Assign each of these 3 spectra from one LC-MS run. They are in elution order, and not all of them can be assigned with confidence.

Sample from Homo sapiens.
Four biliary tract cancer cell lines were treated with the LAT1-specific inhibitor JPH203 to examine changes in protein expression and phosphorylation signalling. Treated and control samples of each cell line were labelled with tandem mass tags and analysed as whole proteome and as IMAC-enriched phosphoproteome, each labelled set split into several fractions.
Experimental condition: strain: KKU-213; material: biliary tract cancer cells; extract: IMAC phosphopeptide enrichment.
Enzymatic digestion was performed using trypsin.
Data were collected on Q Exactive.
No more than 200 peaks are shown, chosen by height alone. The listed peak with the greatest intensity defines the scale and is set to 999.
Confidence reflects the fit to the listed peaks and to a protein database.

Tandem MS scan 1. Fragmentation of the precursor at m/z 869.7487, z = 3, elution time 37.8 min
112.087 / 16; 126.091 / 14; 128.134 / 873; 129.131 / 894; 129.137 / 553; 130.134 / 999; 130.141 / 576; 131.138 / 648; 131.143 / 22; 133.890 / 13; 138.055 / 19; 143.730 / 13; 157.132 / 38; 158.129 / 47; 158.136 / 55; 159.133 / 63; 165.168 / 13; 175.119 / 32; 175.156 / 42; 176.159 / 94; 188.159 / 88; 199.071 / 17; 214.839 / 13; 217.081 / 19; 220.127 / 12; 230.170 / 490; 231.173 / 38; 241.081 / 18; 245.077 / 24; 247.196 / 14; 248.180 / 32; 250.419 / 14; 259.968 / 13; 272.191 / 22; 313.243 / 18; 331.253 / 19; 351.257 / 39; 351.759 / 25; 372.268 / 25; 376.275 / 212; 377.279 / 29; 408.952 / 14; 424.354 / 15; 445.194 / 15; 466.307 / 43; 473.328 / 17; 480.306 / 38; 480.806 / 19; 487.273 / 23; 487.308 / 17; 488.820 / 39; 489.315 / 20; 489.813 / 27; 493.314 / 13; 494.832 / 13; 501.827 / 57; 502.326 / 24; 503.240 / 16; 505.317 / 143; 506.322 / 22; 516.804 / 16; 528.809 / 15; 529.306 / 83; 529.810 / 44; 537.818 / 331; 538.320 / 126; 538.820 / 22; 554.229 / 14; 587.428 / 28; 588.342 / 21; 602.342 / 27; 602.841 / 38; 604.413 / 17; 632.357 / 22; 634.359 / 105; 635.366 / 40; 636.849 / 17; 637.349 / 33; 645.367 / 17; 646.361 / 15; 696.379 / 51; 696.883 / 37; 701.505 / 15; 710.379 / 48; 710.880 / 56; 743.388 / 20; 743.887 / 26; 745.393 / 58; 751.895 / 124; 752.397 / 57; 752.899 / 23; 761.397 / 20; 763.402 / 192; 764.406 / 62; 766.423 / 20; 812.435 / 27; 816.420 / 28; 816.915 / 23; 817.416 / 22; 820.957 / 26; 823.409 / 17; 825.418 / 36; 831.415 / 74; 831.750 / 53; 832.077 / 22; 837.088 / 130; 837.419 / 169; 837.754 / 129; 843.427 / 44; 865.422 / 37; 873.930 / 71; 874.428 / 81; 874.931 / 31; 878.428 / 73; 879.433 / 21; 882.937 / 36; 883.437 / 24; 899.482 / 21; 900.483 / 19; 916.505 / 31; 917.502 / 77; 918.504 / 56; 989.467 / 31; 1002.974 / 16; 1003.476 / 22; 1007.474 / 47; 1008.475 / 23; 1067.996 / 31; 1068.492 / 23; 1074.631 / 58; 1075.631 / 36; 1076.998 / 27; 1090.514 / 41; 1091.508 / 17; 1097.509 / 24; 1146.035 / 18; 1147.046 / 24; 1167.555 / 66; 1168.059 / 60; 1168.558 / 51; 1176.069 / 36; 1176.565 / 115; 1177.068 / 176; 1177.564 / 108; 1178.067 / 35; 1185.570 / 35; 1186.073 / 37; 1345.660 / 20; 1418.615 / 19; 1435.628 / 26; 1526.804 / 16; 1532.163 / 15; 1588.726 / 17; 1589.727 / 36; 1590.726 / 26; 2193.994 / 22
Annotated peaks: 376.275 -> y_1 +K[TMT6plex], 505.317 -> y_2 +E, 634.359 -> y_3 +E, 763.402 -> y_4 +E, 878.428 -> y_5 +D, 1007.474 -> y_6 +E, 587.428 -> b_1 +[TMT6plex]-K[TMT6plex], 372.268 -> b_2(2+) +R, 480.306 -> b_4(2+) +SE, 1074.631 -> b_5 +D, 537.818 -> b_5(2+), 602.342 -> b_6(2+) +E, 710.379 -> b_8(2+) +SE, 487.308 -> y_2-18, 745.393 -> y_4-18, 989.467 -> y_6-18, 1090.514 -> y_7-98, 1435.628 -> y_10-98, 528.809 -> b_5-18(2+), 529.306 -> b_5-17(2+), 636.849 -> b_7-18(2+), 637.349 -> b_7-17(2+), 751.895 -> b_9-98(2+), 816.420 -> b_10-98(2+), 873.930 -> b_11-98(2+), 1002.974 -> b_13-98(2+), 837.088 -> precursor-98(3+), 199.071 -> int SE-18, 217.081 -> int SE, 245.077 -> int ED, 112.087 -> imm R-17, 230.170 -> tag ion, 128.134 -> reporter, 129.131 -> reporter, 129.137 -> reporter, 130.134 -> reporter, 130.141 -> reporter, 131.138 -> reporter, 131.143 -> reporter, 231.173 -> tag ion+i, 377.279 -> y_1+i, 480.806 -> b_4(2+)+i, 506.322 -> y_2+i, 529.810 -> b_5-17(2+)+i, 538.320 -> b_5(2+)+i, 538.820 -> b_5(2+)+2i, 602.841 -> b_6(2+)+i, 635.366 -> y_3+i, 710.880 -> b_8(2+)+i, 752.397 -> b_9-98(2+)+i, 752.899 -> b_9-98(2+)+2i, 764.406 -> y_4+i, 816.915 -> b_10-98(2+)+i, 817.416 -> b_10-98(2+)+2i, 837.419 -> precursor-98(3+)+i, 837.754 -> precursor-98(3+)+2i, 874.428 -> b_11-98(2+)+i, 874.931 -> b_11-98(2+)+2i, 879.433 -> y_5+i, 1003.476 -> b_13-98(2+)+i, 1008.475 -> y_6+i, 1075.631 -> b_5+i
Rank 1: [TMT6plex]-K[TMT6plex]RSEDESET[Phospho]EDEEEK[TMT6plex]
Match confidence: very likely, 95%
Competing matches: none

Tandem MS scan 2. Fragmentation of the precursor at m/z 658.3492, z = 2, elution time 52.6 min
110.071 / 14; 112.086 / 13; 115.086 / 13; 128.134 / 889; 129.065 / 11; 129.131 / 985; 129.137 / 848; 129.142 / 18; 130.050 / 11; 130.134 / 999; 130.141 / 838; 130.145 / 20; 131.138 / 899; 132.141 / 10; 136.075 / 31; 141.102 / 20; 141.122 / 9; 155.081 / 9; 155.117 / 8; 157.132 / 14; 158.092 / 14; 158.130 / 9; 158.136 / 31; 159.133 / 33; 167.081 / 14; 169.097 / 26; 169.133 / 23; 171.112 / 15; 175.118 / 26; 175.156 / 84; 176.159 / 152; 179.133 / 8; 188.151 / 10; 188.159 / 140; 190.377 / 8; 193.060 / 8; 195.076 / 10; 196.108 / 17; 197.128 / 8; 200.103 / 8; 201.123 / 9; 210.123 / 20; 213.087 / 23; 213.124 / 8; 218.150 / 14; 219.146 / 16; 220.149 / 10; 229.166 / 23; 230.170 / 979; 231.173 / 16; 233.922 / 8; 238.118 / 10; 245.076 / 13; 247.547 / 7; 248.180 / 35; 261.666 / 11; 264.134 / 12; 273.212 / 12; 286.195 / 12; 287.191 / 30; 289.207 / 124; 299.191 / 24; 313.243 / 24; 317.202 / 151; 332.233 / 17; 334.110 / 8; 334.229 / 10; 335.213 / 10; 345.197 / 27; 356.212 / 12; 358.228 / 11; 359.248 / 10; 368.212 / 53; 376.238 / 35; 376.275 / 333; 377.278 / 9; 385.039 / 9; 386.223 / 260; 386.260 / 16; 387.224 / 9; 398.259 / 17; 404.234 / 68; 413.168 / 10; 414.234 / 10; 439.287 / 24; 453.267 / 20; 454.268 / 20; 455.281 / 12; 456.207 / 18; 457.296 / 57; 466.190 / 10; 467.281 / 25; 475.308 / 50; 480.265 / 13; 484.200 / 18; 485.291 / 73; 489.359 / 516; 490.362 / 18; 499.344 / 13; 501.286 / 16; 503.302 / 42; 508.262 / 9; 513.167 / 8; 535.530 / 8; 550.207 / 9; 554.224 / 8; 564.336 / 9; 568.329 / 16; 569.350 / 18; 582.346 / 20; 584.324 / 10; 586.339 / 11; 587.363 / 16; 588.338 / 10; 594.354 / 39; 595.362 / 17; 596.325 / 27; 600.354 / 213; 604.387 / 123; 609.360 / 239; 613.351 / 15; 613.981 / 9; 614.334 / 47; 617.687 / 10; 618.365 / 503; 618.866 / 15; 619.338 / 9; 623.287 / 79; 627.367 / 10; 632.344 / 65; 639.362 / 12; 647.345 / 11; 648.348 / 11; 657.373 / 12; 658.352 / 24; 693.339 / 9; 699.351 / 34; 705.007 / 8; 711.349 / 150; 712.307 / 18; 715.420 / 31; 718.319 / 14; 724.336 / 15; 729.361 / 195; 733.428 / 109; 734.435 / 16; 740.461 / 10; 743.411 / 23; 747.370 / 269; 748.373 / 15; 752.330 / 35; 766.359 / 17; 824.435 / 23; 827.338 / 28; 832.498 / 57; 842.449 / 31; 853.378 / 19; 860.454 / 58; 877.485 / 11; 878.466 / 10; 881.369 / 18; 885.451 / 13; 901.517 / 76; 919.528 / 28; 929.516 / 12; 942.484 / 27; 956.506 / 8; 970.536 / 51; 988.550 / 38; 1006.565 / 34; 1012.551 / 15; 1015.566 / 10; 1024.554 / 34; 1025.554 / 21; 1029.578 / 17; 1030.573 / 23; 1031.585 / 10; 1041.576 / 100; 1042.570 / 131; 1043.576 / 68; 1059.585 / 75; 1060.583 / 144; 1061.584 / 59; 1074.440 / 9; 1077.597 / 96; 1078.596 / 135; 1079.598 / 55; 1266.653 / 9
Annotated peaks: 376.275 -> y_1 +K[TMT6plex], 489.359 -> y_2 +L, 604.387 -> y_3 +D, 832.498 -> y_5 +LD, 317.202 -> b_1 +[TMT6plex]-S, 484.200 -> b_2 +S[Phospho], 712.307 -> b_4 +LD, 827.338 -> b_5 +D, 359.248 -> y_1-17, 587.363 -> y_3-17, 901.517 -> y_6-98, 386.223 -> b_2-98, 466.190 -> b_2-18, 614.334 -> b_4-98, 729.361 -> b_5-98, 842.449 -> b_6-98, 289.207 -> a_1, 456.207 -> a_2, 609.360 -> precursor-98(2+), 658.352 -> precursor(2+), 230.170 -> tag ion, 128.134 -> reporter, 129.131 -> reporter, 129.137 -> reporter, 129.142 -> reporter, 130.134 -> reporter, 130.141 -> reporter, 130.145 -> reporter, 131.138 -> reporter, 132.141 -> reporter+i, 231.173 -> tag ion+i, 377.278 -> y_1+i, 387.224 -> b_2-98+i, 490.362 -> y_2+i
Rank 1: [TMT6plex]-SS[Phospho]LDDLK[TMT6plex]
Match confidence: likely, 75%
Competing matches: none

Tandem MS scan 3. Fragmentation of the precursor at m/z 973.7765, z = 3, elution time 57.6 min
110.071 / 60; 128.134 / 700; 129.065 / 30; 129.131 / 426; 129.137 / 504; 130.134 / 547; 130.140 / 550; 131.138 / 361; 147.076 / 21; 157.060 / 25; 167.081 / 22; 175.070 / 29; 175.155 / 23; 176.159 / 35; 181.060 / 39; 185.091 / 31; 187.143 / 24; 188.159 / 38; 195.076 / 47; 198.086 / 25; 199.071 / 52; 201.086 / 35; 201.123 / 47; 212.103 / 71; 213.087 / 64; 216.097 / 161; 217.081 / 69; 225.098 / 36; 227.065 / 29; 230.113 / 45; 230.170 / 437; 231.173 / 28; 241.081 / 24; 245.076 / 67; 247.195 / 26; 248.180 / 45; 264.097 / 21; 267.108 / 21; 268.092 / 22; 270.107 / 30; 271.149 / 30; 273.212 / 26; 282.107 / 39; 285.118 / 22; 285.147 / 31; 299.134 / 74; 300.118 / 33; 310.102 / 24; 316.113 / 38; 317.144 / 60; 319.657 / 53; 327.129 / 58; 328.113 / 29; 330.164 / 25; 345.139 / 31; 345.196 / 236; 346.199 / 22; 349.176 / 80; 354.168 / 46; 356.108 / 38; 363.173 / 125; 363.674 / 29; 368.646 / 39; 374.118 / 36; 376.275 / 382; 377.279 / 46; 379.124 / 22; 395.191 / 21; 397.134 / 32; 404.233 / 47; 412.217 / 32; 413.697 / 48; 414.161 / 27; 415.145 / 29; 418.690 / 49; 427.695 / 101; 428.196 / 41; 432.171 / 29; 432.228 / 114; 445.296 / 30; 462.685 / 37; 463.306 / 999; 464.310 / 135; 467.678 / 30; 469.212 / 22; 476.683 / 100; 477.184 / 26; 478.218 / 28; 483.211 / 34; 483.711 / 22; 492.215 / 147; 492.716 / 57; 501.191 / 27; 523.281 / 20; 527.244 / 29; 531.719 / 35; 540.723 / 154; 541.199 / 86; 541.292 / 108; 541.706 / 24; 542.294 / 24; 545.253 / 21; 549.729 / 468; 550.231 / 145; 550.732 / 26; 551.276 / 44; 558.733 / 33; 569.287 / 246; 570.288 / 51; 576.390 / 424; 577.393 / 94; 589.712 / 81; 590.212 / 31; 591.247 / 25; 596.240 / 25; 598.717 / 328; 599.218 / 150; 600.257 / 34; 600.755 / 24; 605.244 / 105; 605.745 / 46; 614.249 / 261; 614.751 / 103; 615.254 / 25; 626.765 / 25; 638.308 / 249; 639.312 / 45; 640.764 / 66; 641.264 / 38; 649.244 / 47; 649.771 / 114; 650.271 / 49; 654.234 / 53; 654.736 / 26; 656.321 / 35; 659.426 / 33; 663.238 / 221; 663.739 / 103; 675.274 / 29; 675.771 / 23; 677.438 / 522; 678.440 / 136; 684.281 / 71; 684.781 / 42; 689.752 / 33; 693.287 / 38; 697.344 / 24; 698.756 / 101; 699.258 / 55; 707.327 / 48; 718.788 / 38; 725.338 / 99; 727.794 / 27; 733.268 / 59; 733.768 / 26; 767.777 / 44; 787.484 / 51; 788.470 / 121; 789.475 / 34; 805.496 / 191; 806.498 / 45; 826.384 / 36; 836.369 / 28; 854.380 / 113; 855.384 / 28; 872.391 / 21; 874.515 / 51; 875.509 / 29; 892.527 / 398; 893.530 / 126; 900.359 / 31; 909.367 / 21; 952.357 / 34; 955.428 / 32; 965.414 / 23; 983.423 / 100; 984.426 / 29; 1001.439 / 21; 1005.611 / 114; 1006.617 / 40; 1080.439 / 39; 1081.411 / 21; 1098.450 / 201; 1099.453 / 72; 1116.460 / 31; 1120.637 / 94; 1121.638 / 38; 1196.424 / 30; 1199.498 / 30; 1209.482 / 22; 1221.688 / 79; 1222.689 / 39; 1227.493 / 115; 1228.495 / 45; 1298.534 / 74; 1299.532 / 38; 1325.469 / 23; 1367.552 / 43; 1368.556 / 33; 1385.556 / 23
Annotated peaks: 376.275 -> y_1 +K[TMT6plex], 463.306 -> y_2 +S, 576.390 -> y_3 +I, 677.438 -> y_4 +T, 805.496 -> y_5 +Q, 892.527 -> y_6 +S, 1005.611 -> y_7 +L, 1120.637 -> y_8 +D, 1221.688 -> y_9 +T, 345.196 -> b_1 +[TMT6plex]-D, 432.228 -> b_2 +S, 569.287 -> b_3 +H, 285.147 -> b_3(2+), 368.646 -> b_4(2+) +S[Phospho], 952.357 -> b_6 +SE, 476.683 -> b_6(2+), 541.199 -> b_7(2+) +E, 1196.424 -> b_8 +D, 598.717 -> b_8(2+), 1325.469 -> b_9 +E, 663.238 -> b_9(2+), 698.756 -> b_10(2+) +A, 445.296 -> y_2-18, 659.426 -> y_4-18, 787.484 -> y_5-18, 788.470 -> y_5-17, 874.515 -> y_6-18, 551.276 -> b_3-18, 638.308 -> b_4-98, 319.657 -> b_4-98(2+), 725.338 -> b_5-98, 363.173 -> b_5-98(2+), 854.380 -> b_6-98, 427.695 -> b_6-98(2+), 467.678 -> b_6-18(2+), 983.423 -> b_7-98, 492.215 -> b_7-98(2+), 1098.450 -> b_8-98, 549.729 -> b_8-98(2+), 589.712 -> b_8-18(2+), 1227.493 -> b_9-98, 614.249 -> b_9-98(2+), 654.234 -> b_9-18(2+), 1298.534 -> b_10-98, 649.771 -> b_10-98(2+), 689.752 -> b_10-18(2+), 1385.556 -> b_11-98, 693.287 -> b_11-98(2+), 733.268 -> b_11-18(2+), 965.414 -> b_16-98(2+), 404.233 -> a_2, 541.292 -> a_3, 147.076 -> int SS-28, 157.060 -> int SS-18, 175.070 -> int SS, 198.086 -> int SQ-18, 199.071 -> int SE-18, 201.086 -> int EA, 201.123 -> int LS, 212.103 -> int QT-18, 216.097 -> int SQ, 217.081 -> int SE, 225.098 -> int SH, 227.065 -> int ED-18, 230.113 -> int QT, 245.076 -> int ED, 299.134 -> int SQT-18, 316.113 -> int DEA, 317.144 -> int SQT, 327.129 -> int QTD-18, 330.164 -> int TDL, 345.139 -> int QTD, 356.108 -> int EED-18, 374.118 -> int EED, 432.171 -> int SQTD, 110.071 -> imm H, 230.170 -> tag ion, 128.134 -> reporter, 129.131 -> reporter, 129.137 -> reporter, 130.134 -> reporter, 130.140 -> reporter, 131.138 -> reporter, 231.173 -> tag ion+i, 346.199 -> b_1+i, 363.674 -> b_5-98(2+)+i, 377.279 -> y_1+i, 428.196 -> b_6-98(2+)+i, 464.310 -> y_2+i, 477.184 -> b_6(2+)+i, 492.716 -> b_7-98(2+)+i, 542.294 -> a_3+i, 550.231 -> b_8-98(2+)+i, 550.732 -> b_8-98(2+)+2i, 570.288 -> b_3+i, 577.393 -> y_3+i, 590.212 -> b_8-18(2+)+i, 599.218 -> b_8(2+)+i, 614.751 -> b_9-98(2+)+i, 615.254 -> b_9-98(2+)+2i, 639.312 -> b_4-98+i, 650.271 -> b_10-98(2+)+i, 654.736 -> b_9-18(2+)+i, 663.739 -> b_9(2+)+i, 678.440 -> y_4+i, 699.258 -> b_10(2+)+i, 733.768 -> b_11-18(2+)+i, 789.475 -> y_5-17+i, 806.498 -> y_5+i, 855.384 -> b_6-98+i, 893.530 -> y_6+i, 984.426 -> b_7-98+i, 1006.617 -> y_7+i, 1099.453 -> b_8-98+i, 1121.638 -> y_8+i, 1222.689 -> y_9+i, 1228.495 -> b_9-98+i, 1299.532 -> b_10-98+i
Rank 1: [TMT6plex]-DSHS[Phospho]SEEDEASSQTDLSQTISK[TMT6plex]
Match confidence: likely, 80%
Competing matches: [TMT6plex]-DSHSS[Phospho]EEDEASSQTDLSQTISK[TMT6plex] (long shot, 20%)
The site of the modification is ambiguous.